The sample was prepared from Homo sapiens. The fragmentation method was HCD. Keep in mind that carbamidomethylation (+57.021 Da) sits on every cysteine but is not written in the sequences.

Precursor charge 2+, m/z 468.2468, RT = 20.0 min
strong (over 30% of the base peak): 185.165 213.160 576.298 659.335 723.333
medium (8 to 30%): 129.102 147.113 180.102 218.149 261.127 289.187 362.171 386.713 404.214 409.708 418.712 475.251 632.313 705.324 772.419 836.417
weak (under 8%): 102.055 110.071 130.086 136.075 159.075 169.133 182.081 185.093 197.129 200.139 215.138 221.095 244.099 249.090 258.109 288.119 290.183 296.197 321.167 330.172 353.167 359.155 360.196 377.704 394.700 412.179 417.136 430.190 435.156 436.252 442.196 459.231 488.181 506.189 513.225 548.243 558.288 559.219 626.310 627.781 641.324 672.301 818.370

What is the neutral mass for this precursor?
934.479 Da = 2 × (m/z − 1.00728).

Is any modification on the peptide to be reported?
Yes, the following: oxidation on M3.

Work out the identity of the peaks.
y1 +K = 147.113; y2 +A = 218.149; y3 +A = 289.187; y4 +D = 404.214; y5 +A = 475.251; y6 +T = 576.298; y7 +M[Oxidation] = 723.333; y7(2+) = 362.171; y8 +L = 836.417; y8(2+) = 418.712; b2 +VL = 213.160; b3 +M[Oxidation] = 360.196; y1-H2O = 129.102; y1-NH3 = 130.086; y2-H2O = 200.139; y6-H2O = 558.288; y7-CH4SO = 659.335; y7-H2O = 705.324; y7-CH4SO(2+) = 330.172; y7-H2O(2+) = 353.167; y8-CH4SO = 772.419; y8-CH4SO(2+) = 386.713; y8-H2O(2+) = 409.708; b3-CH4SO = 296.197; a2 = 185.165; int(M[Oxidation]T-CO) = 221.095; int(M[Oxidation]T) = 249.090; int(ADA) = 258.109; int(LM[Oxidation]) = 261.127; int(TAD) = 288.119; int(TADA) = 359.155; int(M[Oxidation]TAD) = 435.156

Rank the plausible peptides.
VLM[Oxidation]TADAAK
Conf.: very strong, 99%

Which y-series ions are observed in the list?
y1, y2, y3, y4, y5, y6, y7 and y8.